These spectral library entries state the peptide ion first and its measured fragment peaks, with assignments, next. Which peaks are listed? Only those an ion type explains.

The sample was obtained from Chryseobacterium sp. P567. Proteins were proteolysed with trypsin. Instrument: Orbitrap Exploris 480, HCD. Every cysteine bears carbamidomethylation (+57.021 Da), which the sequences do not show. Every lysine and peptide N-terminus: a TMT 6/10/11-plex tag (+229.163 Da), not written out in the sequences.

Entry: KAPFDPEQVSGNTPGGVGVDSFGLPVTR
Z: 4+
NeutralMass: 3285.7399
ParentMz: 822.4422
peaks:
- [120.0806, 0.123, "imm F"]
- [155.0814, 0.079, "int PG"]
- [175.1189, 0.093, "y1"]
- [212.1028, 0.212, "int PGG"]
- [216.0978, 0.064, "int NT"]
- [230.1700, 0.100, "tag ion"]
- [311.1713, 0.086, "int PGGV"]
- [355.1612, 0.061, "int PEQ"]
- [360.1518, 0.049, "int SGNT"]
- [368.1922, 0.062, "int PGGVG"]
- [455.2617, 0.078, "y4-NH3"]
- [472.2875, 0.391, "y4"]
- [509.3102, 1.000, "b5 2+"]
- [587.4284, 0.083, "b1"]
- [622.3578, 0.196, "b7 2+"]
- [642.3929, 0.269, "y6"]
- [658.4646, 0.093, "b2"]
- [686.3869, 0.474, "b8 2+"]
- [729.3900, 0.069, "y15 2+"]
- [729.8921, 0.081, "y15 2+ 13C"]
- [735.9205, 0.246, "b9 2+"]
- [736.4223, 0.306, "b9 2+ 13C"]
- [770.4366, 0.049, "b10-H2O 2+"]
- [779.4382, 0.111, "b10 2+"]
- [779.9371, 0.139, "b10 2+ 13C"]
- [789.4614, 0.104, "y7"]
- [798.9413, 0.059, "b11-H2O 2+"]
- [799.4467, 0.066, "b11-H2O 2+ 13C"]
- [807.9473, 0.093, "b11 2+"]
- [808.4485, 0.103, "b11 2+ 13C"]
- [864.9683, 0.143, "b12 2+"]
- [865.4685, 0.270, "b12 2+ 13C"]
- [876.4924, 0.253, "y8"]
- [906.4873, 0.066, "b13-H2O 2+"]
- [915.4903, 0.115, "b13 2+"]
- [915.9940, 0.217, "b13 2+ 13C"]
- [991.5203, 0.344, "y9"]
- [1017.6187, 0.343, "b5"]
- [1090.5897, 0.074, "y10"]
- [1147.6091, 0.331, "y11"]
- [1360.7255, 0.061, "y14"]
- [1457.7742, 0.148, "y15"]
- [1458.7748, 0.182, "y15 13C"]
How sure: 0.99

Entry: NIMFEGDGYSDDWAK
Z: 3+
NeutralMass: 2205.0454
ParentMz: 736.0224
peaks:
- [120.0805, 0.190, "imm F"]
- [136.0755, 0.877, "imm Y"]
- [159.0915, 0.567, "imm W"]
- [173.0554, 0.050, "int GD"]
- [175.0713, 0.019, "int SD-CO"]
- [185.0558, 0.018, "int SD-H2O"]
- [193.0969, 0.094, "int GY-CO"]
- [203.0661, 0.056, "int SD"]
- [221.0914, 0.024, "int GY"]
- [223.1076, 0.019, "int YS-CO"]
- [230.0769, 0.041, "int GDG"]
- [230.1699, 0.203, "tag ion"]
- [249.1229, 0.021, "int FE-CO"]
- [251.1022, 0.022, "int YS"]
- [277.1179, 0.065, "int FE"]
- [290.1136, 0.027, "int GYS-H2O"]
- [308.1237, 0.026, "int GYS"]
- [308.6862, 0.050, "y3-NH3 2+"]
- [316.2180, 0.019, "a1"]
- [318.0927, 0.081, "int SDD"]
- [344.2128, 0.172, "b1"]
- [376.2753, 0.636, "y1"]
- [429.3019, 0.122, "a2"]
- [447.3123, 1.000, "y2"]
- [449.1658, 0.025, "int FEGD"]
- [457.2967, 0.354, "b2"]
- [481.1574, 0.018, "int YSDD"]
- [560.3425, 0.038, "a3"]
- [588.3368, 0.597, "b3"]
- [633.3910, 0.380, "y3"]
- [748.4181, 0.168, "y4"]
- [836.4517, 0.052, "a5"]
- [845.4343, 0.020, "y5-H2O"]
- [863.4432, 0.151, "y5"]
- [864.4464, 0.327, "b5"]
- [921.4664, 0.064, "b6"]
- [932.4656, 0.046, "y6-H2O"]
- [950.4759, 0.232, "y6"]
- [1036.4946, 0.235, "b7"]
- [1075.5012, 0.019, "b8-H2O"]
- [1093.5164, 0.375, "b8"]
- [1113.5378, 0.018, "y7"]
- [1228.5842, 0.041, "a9"]
- [1256.5804, 0.044, "b9"]
- [1573.6665, 0.062, "b12"]
How sure: 0.99

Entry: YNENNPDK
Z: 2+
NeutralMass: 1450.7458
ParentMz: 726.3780
peaks:
- [230.1701, 1.000, "tag ion"]
- [365.2393, 0.080, "a1"]
- [376.2757, 0.652, "y1"]
- [393.2334, 0.191, "b1"]
- [507.2784, 0.123, "b2"]
- [588.3550, 0.518, "y3"]
- [608.3254, 0.101, "a3"]
- [636.3195, 0.139, "b3"]
- [702.3993, 0.098, "y4"]
- [717.8674, 0.348, "parent-NH3 2+"]
- [722.3662, 0.049, "a4"]
- [750.3603, 0.145, "b4"]
- [816.4429, 0.123, "y5"]
- [847.3854, 0.051, "b5-NH3"]
- [864.4044, 0.356, "b5"]
- [945.4859, 0.073, "y6"]
- [1059.5217, 0.132, "y7"]
- [1076.4860, 0.320, "b7"]
How sure: 0.99